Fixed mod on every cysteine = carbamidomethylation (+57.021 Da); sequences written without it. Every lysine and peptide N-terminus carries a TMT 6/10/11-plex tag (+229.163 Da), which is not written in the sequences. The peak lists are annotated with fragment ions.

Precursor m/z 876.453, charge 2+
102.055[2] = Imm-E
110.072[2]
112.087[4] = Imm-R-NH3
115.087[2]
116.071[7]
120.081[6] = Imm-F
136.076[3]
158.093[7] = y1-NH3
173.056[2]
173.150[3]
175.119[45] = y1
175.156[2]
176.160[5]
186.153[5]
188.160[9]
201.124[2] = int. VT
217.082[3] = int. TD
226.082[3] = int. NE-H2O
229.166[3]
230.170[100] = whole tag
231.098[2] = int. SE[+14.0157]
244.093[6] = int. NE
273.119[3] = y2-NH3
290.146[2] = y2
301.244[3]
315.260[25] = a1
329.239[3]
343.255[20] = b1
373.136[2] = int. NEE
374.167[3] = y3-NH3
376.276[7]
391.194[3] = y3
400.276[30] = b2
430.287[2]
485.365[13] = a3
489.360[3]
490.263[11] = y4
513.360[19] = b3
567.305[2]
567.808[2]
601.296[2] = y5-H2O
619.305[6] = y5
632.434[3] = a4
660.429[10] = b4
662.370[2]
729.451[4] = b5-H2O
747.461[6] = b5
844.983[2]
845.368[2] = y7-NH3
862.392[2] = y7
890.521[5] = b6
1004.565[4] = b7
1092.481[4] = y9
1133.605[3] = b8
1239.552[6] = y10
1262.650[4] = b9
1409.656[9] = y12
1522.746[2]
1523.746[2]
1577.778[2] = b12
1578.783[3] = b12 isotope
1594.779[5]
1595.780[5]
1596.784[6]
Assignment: IGIFSE[+14.0157]NEEVTDR
Confidence: 90%
Molecular formula: C73[13C]4H123N18[15N]O27
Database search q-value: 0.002
Taxon: Mus musculus
Order taken from the database: none

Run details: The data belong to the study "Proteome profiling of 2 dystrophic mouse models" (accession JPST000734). The sample is from Mus musculus. Digestion of the proteins employed trypsin. The peptide ions were fragmented by HCD; the mass spectrometer was Q Exactive.